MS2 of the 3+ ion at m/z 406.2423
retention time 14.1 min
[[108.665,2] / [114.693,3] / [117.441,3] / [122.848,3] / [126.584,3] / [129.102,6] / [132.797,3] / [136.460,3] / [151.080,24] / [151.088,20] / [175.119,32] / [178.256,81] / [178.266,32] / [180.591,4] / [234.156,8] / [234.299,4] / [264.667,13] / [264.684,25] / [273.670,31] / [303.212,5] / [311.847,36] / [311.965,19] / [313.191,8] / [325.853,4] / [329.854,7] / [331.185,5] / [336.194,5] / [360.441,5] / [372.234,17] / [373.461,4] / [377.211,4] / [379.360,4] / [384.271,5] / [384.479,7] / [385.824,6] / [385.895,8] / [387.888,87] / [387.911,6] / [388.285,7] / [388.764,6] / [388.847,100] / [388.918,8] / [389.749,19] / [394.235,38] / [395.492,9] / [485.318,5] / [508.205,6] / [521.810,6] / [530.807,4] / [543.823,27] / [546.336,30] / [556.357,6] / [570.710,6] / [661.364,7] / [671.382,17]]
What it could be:
1. RSKIADGSVKR 99%
Modified residues: none; Observed mass: 1215.705 Da; Order not fixed by the main ion series: S2-K3, G7-V9
Peak annotations:
- y1, 175.119
- b4-H2O²⁺, 234.156
- y5-H2O²⁺, 264.667
- y5²⁺, 273.670
- y2, 303.212
- y6²⁺, 331.185
- b6²⁺, 336.194
- b3, 372.234
- y3-H2O, 384.271
- b4, 485.318
- b10²⁺, 521.810
- y10²⁺, 530.807
- y5, 546.336
- b5, 556.357
- y6, 661.364
- b6, 671.382

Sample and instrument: Sample from Homo sapiens. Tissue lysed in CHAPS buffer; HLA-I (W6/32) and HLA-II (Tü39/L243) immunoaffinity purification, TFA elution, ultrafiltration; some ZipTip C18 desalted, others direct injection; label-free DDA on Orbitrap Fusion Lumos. Digestion: none; peptides measured without protease treatment. The spectra come from Orbitrap Fusion Lumos, and fragmentation was by CID.